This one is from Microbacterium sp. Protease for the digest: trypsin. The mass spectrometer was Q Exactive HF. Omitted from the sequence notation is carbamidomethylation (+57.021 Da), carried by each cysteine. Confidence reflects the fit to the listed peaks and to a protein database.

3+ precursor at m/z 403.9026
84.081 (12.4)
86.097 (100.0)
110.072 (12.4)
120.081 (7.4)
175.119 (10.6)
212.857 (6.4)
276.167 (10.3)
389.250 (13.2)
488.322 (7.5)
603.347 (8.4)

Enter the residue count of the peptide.
It contains 10 residues.

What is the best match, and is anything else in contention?
KDHLLDVLTR
Assignment confidence: 99%

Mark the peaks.
| m/z | ion |
|---|---|
| 84.081 | imm(K-17) |
| 86.097 | imm(L/I) |
| 110.072 | imm(H) |
| 175.119 | y1 |
| 276.167 | y2 |
| 389.250 | y3 |
| 488.322 | y4 |
| 603.347 | y5 |